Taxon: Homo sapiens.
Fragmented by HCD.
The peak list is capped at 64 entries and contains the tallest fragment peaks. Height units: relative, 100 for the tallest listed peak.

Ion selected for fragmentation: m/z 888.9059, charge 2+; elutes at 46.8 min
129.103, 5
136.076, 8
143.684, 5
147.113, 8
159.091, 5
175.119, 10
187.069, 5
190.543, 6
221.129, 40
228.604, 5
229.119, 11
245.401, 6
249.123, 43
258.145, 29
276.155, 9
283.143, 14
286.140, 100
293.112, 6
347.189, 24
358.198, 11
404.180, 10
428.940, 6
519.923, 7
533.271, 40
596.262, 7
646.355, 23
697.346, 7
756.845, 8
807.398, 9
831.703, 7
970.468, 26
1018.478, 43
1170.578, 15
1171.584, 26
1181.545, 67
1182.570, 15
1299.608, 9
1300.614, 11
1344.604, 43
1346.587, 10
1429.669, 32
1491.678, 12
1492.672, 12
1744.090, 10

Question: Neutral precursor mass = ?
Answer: Computed: 1775.797 Da. Method: (m/z − 1.00728) × 2.

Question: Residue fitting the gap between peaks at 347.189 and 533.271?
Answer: The residue mass of tryptophan (W) is 186.079, which matches the gap of 186.082.

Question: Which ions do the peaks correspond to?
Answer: y(1) +K (147.11), y(2) +E (276.16), y(3) +A (347.19), y(4) +W (533.27), y(5) +L (646.36), y(8) +EQD (1018.48), y(9) +Y (1181.55), y(10) +Y (1344.60), y(11) +F (1491.68), b(3) +DGL (286.14), b(5) +FY (596.26), y(1)-H2O (129.10), a(3) (258.15), int DL (229.12), int YE (293.11), Y immonium (136.08), W immonium (159.09), y(11) iso1 (1492.67)

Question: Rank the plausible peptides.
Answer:
1) DGLFYYEQDLWAEK	very strong

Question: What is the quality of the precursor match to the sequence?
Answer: With a calculated m/z of 888.9094, the error comes to -3.9 ppm.

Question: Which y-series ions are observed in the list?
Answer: y1, y2, y3, y4, y5, y8, y9, y10 and y11.

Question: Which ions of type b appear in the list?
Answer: b3 and b5.

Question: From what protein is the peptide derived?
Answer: La-related protein 1 (LARP1, Q6PKG0), residues 681 to 694.